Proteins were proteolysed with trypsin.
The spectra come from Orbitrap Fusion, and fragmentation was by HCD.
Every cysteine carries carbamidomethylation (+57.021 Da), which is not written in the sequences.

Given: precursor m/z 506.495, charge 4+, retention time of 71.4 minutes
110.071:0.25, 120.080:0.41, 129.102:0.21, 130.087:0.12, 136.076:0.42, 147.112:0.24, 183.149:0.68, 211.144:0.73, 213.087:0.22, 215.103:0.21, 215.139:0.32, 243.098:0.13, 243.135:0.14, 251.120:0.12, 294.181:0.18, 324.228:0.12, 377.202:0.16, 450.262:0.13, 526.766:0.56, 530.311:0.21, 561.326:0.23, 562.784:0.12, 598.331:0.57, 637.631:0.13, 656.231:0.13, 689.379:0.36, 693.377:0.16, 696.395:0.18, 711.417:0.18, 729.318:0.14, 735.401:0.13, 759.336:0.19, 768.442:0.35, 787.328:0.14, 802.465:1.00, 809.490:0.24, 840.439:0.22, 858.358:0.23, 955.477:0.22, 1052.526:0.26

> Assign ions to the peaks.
{"147.112": "y1+ +K", "294.181": "y2+ +F", "530.311": "y4+ +HV", "693.377": "y5+ +Y", "840.439": "y6+ +F", "955.477": "y7+ +D", "1052.526": "y8+ +P", "526.766": "y8++", "243.135": "b2+ +LE", "787.328": "b6+", "129.102": "y1-H2O+", "130.087": "y1-NH3+", "215.139": "a2+", "759.336": "a6+", "110.071": "imm(H)", "120.080": "imm(F)", "136.076": "imm(Y)"}

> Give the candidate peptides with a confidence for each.
- LEEDHYLAPDFYHVFK | secure